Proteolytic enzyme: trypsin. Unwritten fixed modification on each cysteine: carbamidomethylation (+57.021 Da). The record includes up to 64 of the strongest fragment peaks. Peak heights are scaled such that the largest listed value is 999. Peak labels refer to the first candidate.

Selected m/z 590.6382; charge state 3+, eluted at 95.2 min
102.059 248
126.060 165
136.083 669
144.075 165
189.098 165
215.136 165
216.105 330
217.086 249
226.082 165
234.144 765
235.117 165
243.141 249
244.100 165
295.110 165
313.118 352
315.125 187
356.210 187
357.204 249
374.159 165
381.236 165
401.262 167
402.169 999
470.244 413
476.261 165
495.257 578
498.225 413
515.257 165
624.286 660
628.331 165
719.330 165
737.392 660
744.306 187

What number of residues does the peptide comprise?
The peptide has 15 residues.

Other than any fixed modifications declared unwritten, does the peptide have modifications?
No, nothing to report.

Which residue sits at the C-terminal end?
K, that is, lysine.

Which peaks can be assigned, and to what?
y2 (234.144) | y4 (495.257) | y5 (624.286) | y6 (737.392) | b2 (217.086) | b4 (402.169) | b6 (628.331) | b3-H2O (313.118) | b5-NH3 (498.225)

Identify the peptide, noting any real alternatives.
DTNAIIEYILENFSK
How sure: 99%

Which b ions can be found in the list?
b2, b4 and b6.

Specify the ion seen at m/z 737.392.
The signal at m/z 737.392 corresponds to y6, namely the last 6 residues (LENFSK), charge 1+.

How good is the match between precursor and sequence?
Calc. m/z 590.6367, error +2.5 ppm.